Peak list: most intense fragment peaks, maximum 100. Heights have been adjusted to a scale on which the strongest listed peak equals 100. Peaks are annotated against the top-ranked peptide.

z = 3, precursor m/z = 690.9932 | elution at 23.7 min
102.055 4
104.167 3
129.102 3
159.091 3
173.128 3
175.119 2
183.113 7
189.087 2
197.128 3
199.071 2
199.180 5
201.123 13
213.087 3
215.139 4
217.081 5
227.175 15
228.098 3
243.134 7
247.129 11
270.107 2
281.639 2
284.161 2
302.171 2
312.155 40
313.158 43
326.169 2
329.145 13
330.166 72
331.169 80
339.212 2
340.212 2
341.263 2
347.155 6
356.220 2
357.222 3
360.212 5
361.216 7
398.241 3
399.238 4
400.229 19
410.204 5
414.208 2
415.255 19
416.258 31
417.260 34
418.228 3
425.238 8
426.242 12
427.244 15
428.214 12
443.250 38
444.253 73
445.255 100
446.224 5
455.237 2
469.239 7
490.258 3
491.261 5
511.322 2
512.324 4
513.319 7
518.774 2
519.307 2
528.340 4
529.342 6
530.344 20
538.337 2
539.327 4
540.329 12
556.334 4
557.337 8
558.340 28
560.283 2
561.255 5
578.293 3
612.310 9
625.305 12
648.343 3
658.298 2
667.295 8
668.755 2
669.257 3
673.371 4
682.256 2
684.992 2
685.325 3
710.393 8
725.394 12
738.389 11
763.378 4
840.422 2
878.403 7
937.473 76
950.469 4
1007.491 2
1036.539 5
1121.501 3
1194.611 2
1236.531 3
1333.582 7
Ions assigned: a1 at 102.06; imm. W at 159.09; y1 at 175.12; b4-18^2 at 247.13; b5^2 at 313.16; b3 at 414.21; b7^2 at 418.23; y4 at 519.31; y9^2 at 561.26; b5 at 625.31; y5 at 648.34; y11^2 at 667.30; parent-18^3 at 684.99; parent-18^3 iso1 at 685.33; a6 at 710.39; b6 at 738.39; y6 at 763.38; y7 at 878.40; b8 at 950.47; b9 at 1007.49; y9 at 1121.50; y10 at 1236.53; y11 at 1333.58
Sequence: ERQPNIPDGWDDEKCIR
ID confidence: 90%
Other contenders: n/a
Formula: C87H135N27O30S
Monoisotopic mass: 2069.9589 Da
Precursor error: -0.5 ppm
Intensity explained: 14%
Backbone bonds with an ion: 11 of 16
From protein: exo-alpha-sialidase (Amuc_0625, B2UPI5)
Position in protein: 149-165
Species: Akkermansia muciniphila
Observed mass: 2069.958 Da
Order not shown by the fragments: E1-Q3, P4-N5, K14-I16
Likely co-fragmented peptide: TSGTVPDLPDPAGR [z=2] - b2 at 189.09; b4 at 347.16; y4 at 400.23; b5 at 446.22; y6 at 612.31; y7 at 725.39; y8 at 840.42; y9 at 937.47; y10 at 1036.54; y12 at 1194.61

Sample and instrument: The sample under study is from Akkermansia muciniphila ATCC BAA-835. Sample conditions: strain: MucT (ATCC BAA-835); material: cells; medium: basal medium; treatment: vehicle control; time: 21 h. Digestion enzyme: trypsin. The instrument in this experiment was Orbitrap Exploris 480; ions were fragmented by HCD.